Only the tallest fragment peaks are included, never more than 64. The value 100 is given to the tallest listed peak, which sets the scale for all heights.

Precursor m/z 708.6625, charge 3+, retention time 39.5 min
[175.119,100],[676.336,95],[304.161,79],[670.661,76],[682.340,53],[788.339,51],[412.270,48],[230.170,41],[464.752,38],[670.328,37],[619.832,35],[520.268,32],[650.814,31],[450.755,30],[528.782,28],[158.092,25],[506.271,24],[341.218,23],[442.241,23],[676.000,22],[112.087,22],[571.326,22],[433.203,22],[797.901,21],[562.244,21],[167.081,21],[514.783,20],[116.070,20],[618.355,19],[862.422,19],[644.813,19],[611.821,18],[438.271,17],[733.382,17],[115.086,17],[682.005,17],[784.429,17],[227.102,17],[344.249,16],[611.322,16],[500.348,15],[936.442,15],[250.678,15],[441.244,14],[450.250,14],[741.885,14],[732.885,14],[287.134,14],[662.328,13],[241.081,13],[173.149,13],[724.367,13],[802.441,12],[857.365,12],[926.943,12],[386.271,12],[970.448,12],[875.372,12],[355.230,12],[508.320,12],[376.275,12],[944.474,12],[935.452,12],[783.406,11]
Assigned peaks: 175.12 y1; 304.16 y2; 433.20 y3; 562.24 y4; 788.34 y6; 386.27 b1; 464.75 b5^2+; 528.78 b6^2+; 158.09 y1-NH3; 287.13 y2-NH3; 857.37 y7-H3PO4; 970.45 y8-H3PO4; 520.27 b6-NH3^2+; 619.83 b8-H3PO4^2+; 732.89 b10-H3PO4^2+; 676.00 prec-H3PO4^3+; 112.09 R-NH3 immonium; 230.17 cleaved tag; 733.38 b10-H3PO4^2+ iso1
Top hit: [+229.1629]-RRPC[+57.0215]EQIS[+79.9663]PEEEER [0.99]
Theoretical neutral mass: 2122.9670 Da; Mass error: -0.6 ppm; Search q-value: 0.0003; Protein match: Fos-related antigen 1 (FOSL1, P15407); Position in protein: 94-107; Species: Homo sapiens

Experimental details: The sample analysed here came from Homo sapiens. The sample: strain: HuCCT1; material: biliary tract cancer cells; extract: IMAC phosphopeptide enrichment. Protein digestion was performed with trypsin. MS used: Q Exactive.